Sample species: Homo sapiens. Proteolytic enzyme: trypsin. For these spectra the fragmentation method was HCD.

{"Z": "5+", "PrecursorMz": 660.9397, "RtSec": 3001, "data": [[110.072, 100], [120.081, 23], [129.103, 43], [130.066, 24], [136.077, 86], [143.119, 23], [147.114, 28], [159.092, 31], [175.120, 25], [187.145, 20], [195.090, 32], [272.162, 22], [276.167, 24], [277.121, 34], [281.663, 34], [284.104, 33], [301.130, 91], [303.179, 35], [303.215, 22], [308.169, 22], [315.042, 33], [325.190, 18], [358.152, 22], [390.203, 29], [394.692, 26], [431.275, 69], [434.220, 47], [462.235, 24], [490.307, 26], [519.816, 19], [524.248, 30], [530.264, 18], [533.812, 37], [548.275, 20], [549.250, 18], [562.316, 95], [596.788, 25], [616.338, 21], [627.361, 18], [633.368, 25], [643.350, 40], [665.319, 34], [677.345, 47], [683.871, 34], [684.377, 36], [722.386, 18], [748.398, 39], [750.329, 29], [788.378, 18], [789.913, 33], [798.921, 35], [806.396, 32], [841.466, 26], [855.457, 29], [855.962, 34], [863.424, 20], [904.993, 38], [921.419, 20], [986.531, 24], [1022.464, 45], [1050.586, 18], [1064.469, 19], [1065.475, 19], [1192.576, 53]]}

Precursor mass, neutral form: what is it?
3299.662 Da, found by subtracting 1.00728 from the m/z and multiplying the difference by 5.

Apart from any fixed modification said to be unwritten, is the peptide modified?
No.

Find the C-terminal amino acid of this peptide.
Lysine (K).

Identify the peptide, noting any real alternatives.
TLRNTRNPIWNETLVYHGITDEDMQRK
Confidence: high
Lower-ranked matches: none

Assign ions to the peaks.
Imm-H = 110.072, y4 = 562.316, internal WN = 301.130, Imm-Y = 136.077, y3 = 431.275, y10 = 1192.576, y5 = 677.345, y8 = 1022.464, y1-H2O = 129.103, b12(2+) = 748.398, b15(2+) = 904.993, b9(2+) = 533.812, b11(2+) iso1 = 684.377, b13(2+) = 798.921, y11(2+) = 665.319, b14(2+) iso1 = 855.962, b11(2+) = 683.871, y4(2+) = 281.663, b13-H2O(2+) = 789.913, internal HG = 195.090, y6 = 806.396, Imm-W = 159.092, b14(2+) = 855.457, y1 = 147.114, y6-H2O(2+) = 394.692, y10(2+) = 596.788, b16(2+) = 986.531, internal GIT = 272.162, internal YHG = 358.152, y2 = 303.215, a2 = 187.145, y7 = 921.419, y6-H2O = 788.378, internal NPI = 325.190

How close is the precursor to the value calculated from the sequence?
The m/z should be 660.9367 in theory, so the error is +4.6 ppm.

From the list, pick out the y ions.
y1, y2, y3, y4, y5, y6, y7, y8, y10 and y11.